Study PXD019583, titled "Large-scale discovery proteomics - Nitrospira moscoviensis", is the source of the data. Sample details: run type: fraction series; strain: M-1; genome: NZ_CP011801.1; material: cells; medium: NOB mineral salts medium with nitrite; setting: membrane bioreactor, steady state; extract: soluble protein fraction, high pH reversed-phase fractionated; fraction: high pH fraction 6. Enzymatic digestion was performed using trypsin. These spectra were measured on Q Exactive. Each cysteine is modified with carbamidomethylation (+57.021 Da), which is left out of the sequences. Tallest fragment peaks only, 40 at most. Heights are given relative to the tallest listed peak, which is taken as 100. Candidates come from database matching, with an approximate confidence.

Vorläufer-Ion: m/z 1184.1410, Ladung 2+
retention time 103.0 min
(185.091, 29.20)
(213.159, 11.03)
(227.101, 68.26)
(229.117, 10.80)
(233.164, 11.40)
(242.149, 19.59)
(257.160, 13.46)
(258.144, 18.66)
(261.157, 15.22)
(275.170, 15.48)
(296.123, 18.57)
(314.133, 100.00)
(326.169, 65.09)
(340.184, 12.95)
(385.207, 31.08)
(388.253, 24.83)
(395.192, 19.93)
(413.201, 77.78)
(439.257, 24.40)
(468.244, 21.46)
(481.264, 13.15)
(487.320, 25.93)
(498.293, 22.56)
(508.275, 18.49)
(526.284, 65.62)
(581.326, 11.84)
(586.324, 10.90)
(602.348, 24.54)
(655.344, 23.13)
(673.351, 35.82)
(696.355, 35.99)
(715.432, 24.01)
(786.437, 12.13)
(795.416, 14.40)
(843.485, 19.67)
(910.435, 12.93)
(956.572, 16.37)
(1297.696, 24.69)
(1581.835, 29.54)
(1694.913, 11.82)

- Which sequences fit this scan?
    SPEVLFLGNIDPELQLDVLQK 0.99

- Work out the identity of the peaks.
  b2 at 185.091, internal VL at 213.159, internal PE at 227.101, internal EV at 229.117, internal LF-CO at 233.164, internal LQ at 242.149, y2-H2O at 257.160, y2-NH3 at 258.144, internal LF at 261.157, y2 at 275.170, b3-H2O at 296.123, b3 at 314.133, internal PEV at 326.169, internal PEL at 340.184, a4 at 385.207, y3 at 388.253, b4-H2O at 395.192, b4 at 413.201, internal PELQ at 468.244, y4 at 487.320, a5 at 498.293, b5-H2O at 508.275, b5 at 526.284, internal PELQL at 581.326, internal PEVLF at 586.324, y5 at 602.348, b6-H2O at 655.344, b6 at 673.351, internal PELQLD at 696.355, y6 at 715.432, b7 at 786.437, y7 at 843.485, y8 at 956.572, y11 at 1297.696, y14 at 1581.835, y15 at 1694.913

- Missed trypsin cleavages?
  None were missed.

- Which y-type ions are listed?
  y2, y3, y4, y5, y6, y7, y8, y11, y14 and y15.

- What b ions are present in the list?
  b2, b3, b4, b5, b6 and b7.